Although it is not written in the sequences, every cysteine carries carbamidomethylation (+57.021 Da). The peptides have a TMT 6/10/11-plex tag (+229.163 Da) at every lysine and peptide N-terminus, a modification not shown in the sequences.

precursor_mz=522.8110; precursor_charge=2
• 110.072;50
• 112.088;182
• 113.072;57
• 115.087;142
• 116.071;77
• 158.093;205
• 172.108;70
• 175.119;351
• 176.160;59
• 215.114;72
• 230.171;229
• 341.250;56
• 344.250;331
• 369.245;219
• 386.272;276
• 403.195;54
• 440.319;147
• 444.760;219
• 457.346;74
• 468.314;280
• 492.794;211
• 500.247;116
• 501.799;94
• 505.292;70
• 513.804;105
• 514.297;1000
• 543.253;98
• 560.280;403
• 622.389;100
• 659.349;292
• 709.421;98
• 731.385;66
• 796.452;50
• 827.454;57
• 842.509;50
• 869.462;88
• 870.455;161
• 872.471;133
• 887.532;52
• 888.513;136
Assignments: [(514.297, "precursor-NH3^2"), (560.280, "y6"), (175.119, "y1"), (659.349, "y7"), (468.314, "b2-NH3"), (386.272, "b1"), (230.171, "tag ion"), (158.093, "y1-NH3"), (112.088, "Imm-R-NH3"), (513.804, "precursor-H2O^2"), (622.389, "b4-NH3"), (709.421, "b5-NH3"), (543.253, "y6-NH3"), (457.346, "a2"), (215.114, "y2-NH3"), (796.452, "b6-NH3")]
Sequence: RVPGSSGR
Confidence: probable, 90%
Chemical formula: C40[13C]4H78N15[15N]O13
Monoisotopic mass: 1043.6039 Da
Mass error: +3.4 ppm
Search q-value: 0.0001
Neutral mass: 1043.607 Da

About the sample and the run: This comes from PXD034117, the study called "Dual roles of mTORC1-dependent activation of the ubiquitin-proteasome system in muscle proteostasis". The origin of the sample is Mus musculus. Experimental condition: material: skeletal muscle. Protease used: trypsin. The instrument was Q Exactive HF.